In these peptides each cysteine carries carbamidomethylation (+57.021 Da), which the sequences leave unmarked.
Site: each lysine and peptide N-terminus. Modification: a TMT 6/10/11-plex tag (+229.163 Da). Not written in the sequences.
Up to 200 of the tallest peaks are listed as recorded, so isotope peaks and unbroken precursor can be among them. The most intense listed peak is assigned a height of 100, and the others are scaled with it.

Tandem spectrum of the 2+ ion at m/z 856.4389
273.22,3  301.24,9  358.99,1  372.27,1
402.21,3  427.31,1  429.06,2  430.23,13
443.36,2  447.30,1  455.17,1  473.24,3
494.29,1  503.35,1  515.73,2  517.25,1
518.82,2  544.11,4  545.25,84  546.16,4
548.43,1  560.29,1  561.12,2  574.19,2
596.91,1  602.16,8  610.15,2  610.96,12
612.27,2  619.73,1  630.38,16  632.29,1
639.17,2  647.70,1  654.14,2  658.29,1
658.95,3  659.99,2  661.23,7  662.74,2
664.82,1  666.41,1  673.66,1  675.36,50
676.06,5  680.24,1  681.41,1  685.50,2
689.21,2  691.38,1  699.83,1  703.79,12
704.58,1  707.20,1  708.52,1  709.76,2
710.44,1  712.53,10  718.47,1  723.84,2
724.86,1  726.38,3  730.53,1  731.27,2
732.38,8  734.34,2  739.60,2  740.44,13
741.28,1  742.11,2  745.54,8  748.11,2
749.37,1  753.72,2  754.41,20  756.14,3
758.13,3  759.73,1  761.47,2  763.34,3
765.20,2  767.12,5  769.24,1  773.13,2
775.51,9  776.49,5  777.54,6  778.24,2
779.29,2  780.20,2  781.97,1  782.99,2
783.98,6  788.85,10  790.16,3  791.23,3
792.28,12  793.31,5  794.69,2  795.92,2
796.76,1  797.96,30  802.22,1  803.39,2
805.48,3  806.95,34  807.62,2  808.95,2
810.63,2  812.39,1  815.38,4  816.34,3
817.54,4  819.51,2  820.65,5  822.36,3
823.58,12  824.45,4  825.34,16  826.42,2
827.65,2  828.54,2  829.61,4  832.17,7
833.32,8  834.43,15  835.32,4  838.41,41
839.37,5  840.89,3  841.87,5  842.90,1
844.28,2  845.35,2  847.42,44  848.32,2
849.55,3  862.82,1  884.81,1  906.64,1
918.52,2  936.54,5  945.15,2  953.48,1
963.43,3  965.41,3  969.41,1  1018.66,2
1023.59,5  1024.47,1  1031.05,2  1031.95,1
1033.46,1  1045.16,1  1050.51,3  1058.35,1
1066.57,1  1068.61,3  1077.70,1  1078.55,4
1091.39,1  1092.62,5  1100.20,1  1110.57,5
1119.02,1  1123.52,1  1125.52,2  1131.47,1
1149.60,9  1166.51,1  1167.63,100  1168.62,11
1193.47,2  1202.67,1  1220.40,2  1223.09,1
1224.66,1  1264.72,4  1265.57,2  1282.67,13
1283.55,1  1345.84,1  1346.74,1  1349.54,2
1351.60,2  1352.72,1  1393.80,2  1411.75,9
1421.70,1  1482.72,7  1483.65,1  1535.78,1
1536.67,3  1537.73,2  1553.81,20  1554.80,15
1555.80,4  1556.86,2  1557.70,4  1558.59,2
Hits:
1. AEDGSSSKEGTSV (0.99)
Molecular formula: C64[13C]8H120N16[15N]2O29; Theoretical neutral mass: 1710.8678 Da; Share of listed intensity explained: 45%; Bonds covered: 12 of 12; From protein: Ribosome-binding protein 1 (Rrbp1, F1M853); Organism: Rattus norvegicus
Annotation: 1167.63 [y10]; 545.25 [b3]; 675.36 [b9++]; 847.42 [precursor-H2O++]; 797.96 [b12++]; 754.41 [b11++]; 1282.67 [y11]; 430.23 [b2]; 610.96 [b8++]; 703.79 [b10++]; 1168.62 [y10 iso1]; 1411.75 [y12]; 301.24 [b1]; 1149.60 [y10-H2O]; 745.54 [b11-H2O++]; 1023.59 [y8]; 936.54 [y7]; 1110.57 [y9]; 1092.62 [y9-H2O]; 546.16 [b3 iso1]; 1264.72 [y11-H2O]; 402.21 [a2]; 273.22 [a1]; 849.55 [y6]; 918.52 [y7-H2O]; 845.35 [b7-H2O]; 1265.57 [y11-H2O iso1]; 1024.47 [y8 iso1]; 1283.55 [y11 iso1]

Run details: Organism of origin: Rattus norvegicus. The sample: strain: Han Wistar (RjHan:WI); time: 12 weeks on diet; diet: CDAA and CSAA animals mixed in one TMT plex. The digest was prepared with trypsin. For these measurements the instrument was Orbitrap Fusion Lumos and fragmentation was done by CID. Low-resolution MS/MS; allow 0.5 m/z on fragment masses.